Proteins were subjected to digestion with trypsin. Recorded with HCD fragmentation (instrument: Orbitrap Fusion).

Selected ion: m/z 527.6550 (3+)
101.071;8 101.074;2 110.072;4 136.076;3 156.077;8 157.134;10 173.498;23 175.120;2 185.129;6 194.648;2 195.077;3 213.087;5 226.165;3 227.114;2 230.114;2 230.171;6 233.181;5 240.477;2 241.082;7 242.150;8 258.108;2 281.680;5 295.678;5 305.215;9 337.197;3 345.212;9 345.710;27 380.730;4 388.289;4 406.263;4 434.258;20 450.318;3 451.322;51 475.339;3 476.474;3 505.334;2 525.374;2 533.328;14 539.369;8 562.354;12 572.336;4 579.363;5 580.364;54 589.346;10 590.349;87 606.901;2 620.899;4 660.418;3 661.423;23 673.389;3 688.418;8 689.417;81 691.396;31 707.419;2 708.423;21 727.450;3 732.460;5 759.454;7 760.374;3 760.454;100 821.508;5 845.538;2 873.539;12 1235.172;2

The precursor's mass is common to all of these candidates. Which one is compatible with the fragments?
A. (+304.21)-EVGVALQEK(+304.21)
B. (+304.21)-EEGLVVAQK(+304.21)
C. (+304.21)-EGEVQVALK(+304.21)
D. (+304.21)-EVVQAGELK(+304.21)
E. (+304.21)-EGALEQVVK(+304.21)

It's A: (+304.21)-EVGVALQEK(+304.21). Matched fragment ions of the b and y series: 11 for A, 3 for B, 3 for C, 6 for D and 3 for E.

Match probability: 99%
Marked peaks: 451.322 is y1, 226.165 is y1^2+, 580.364 is y2, 708.423 is y3, 821.508 is y4, 434.258 is b1, 533.328 is b2, 590.349 is b3, 689.417 is b4, 760.454 is b5, 873.539 is b6, 281.680 is y2-18^2+, 691.396 is y3-17, 345.710 is y3-18^2+, 572.336 is b3-18, 406.263 is a1, 505.334 is a2, 562.354 is a3, 661.423 is a4, 732.460 is a5, 845.538 is a6, 157.134 is int. AL-28, 185.129 is int. AL, 230.114 is int. QE-28, 242.150 is int. LQ, 258.108 is int. QE, 101.071 is Q immonium, 305.215 is intact tag